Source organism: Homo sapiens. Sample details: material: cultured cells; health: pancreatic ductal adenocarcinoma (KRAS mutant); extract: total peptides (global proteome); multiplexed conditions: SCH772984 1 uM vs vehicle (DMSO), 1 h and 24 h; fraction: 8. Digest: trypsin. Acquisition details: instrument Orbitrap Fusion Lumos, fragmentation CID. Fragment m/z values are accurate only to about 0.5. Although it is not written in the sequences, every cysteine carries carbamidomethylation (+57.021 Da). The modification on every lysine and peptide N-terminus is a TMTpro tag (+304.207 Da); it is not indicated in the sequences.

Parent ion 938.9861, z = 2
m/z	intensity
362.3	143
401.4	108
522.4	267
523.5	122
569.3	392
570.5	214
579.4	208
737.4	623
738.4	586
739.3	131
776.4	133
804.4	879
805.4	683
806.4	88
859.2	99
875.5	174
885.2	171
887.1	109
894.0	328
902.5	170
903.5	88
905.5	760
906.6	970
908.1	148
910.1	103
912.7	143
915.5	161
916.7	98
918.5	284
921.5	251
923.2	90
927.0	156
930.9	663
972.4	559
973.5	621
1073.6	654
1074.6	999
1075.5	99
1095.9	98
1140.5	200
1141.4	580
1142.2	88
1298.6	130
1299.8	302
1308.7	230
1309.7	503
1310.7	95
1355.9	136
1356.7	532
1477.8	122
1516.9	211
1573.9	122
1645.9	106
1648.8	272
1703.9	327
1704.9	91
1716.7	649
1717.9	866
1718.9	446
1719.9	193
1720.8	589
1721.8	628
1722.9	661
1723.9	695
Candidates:
  GCGPQPAPAPAPAPER (prob. 0.99)
Modifications: only the fixed ones
Calculated mass: 1875.9586 Da
Precursor mass error: -0.5 ppm
Bonds covered: 9 of 15
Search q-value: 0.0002
Protein's organism: Homo sapiens
Precursor neutral mass: 1875.958 Da
Ion assignments: 362.3 [b1], 401.4 [y3], 522.4 [b2], 523.5 [b2 isotope], 569.3 [y5], 579.4 [b3], 737.4 [y7], 776.4 [a5], 804.4 [b5], 905.5 [y9], 972.4 [b7], 1073.6 [y11], 1140.5 [b9], 1298.6 [y13], 1308.7 [b11], 1355.9 [y14], 1573.9 [b14]